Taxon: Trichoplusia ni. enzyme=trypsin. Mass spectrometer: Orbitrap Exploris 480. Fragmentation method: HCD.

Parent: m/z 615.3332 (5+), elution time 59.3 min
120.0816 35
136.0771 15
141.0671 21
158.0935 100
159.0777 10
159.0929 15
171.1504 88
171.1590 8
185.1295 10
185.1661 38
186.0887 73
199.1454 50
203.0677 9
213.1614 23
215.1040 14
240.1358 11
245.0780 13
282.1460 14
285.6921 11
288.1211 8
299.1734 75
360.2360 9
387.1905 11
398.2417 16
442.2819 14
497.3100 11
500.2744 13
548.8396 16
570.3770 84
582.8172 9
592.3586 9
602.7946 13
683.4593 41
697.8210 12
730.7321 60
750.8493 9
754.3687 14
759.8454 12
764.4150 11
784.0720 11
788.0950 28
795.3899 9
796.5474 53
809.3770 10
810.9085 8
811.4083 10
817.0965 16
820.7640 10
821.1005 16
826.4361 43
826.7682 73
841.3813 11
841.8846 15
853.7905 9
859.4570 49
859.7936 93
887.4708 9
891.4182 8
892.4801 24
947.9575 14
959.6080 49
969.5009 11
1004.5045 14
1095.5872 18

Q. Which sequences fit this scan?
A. NAIVVVDATPFRQWYESHYLLPLGRK
Reliability: almost certain

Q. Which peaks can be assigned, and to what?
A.
120.08: imm F
136.08: imm Y
158.09: a2
159.09: imm W
171.15: internal-VV-CO
185.13: internal-AI
185.17: internal-IV-CO
186.09: b2
199.15: internal-VV
213.16: internal-IV
215.10: internal-VD
282.15: b3-NH3
285.69: y5^2
288.12: internal-DAT
299.17: b3
360.24: y3
387.19: internal-VDAT
398.24: b4
497.31: b5
548.84: y9^2
570.38: y5
592.36: y10^2
683.46: y6
730.73: y17^3
764.42: y18^3
788.10: y19^3
796.55: y7
826.44: y20^3
826.77: y20^3 iso1
859.46: y21^3
859.79: y21^3 iso1
892.48: y22^3
959.61: y8
1095.59: y17^2

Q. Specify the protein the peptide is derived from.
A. 40S ribosomal protein S8 (LOC113492883, A0A7E5VDR6), residues 99 to 124 (other genes whose proteins hold it: 1).